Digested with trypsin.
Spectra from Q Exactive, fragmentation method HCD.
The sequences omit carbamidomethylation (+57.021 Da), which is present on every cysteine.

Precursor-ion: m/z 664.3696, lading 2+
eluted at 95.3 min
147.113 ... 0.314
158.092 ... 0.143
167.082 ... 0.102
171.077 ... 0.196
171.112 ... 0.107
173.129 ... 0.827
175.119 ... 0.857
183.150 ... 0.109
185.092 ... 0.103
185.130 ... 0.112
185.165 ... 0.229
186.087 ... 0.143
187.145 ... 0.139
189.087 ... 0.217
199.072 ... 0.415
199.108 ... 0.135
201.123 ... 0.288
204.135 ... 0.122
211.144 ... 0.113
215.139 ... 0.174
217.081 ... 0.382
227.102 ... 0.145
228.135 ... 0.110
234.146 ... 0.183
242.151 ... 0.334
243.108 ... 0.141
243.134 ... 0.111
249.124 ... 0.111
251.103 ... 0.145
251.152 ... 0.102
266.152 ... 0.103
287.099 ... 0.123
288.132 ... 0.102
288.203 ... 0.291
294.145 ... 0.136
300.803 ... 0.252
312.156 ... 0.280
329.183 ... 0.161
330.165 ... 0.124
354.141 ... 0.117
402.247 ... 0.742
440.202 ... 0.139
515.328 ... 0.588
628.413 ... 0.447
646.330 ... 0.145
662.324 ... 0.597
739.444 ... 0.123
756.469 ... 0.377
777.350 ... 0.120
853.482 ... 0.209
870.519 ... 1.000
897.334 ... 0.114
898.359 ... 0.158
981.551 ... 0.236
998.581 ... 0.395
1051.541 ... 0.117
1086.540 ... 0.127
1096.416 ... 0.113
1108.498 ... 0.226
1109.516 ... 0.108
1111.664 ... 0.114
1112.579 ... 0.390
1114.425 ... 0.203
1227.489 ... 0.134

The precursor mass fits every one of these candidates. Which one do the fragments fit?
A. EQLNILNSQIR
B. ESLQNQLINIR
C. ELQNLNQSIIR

B, that is, ESLQNQLINIR.

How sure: high, 99%
Peak annotations:
m/z 175.119: y1
m/z 288.203: y2
m/z 402.247: y3
m/z 515.328: y4
m/z 628.413: y5
m/z 756.469: y6
m/z 870.519: y7
m/z 998.581: y8
m/z 1111.664: y9
m/z 217.081: b2
m/z 330.165: b3
m/z 158.092: y1-NH3
m/z 739.444: y6-NH3
m/z 853.482: y7-NH3
m/z 981.551: y8-NH3
m/z 199.072: b2-H2O
m/z 312.156: b3-H2O
m/z 189.087: a2
m/z 173.129: int(SL-CO)
m/z 201.123: int(SL)
m/z 228.135: int(IN)
m/z 242.151: int(LQ)
m/z 243.108: int(QN)
m/z 329.183: int(SLQ)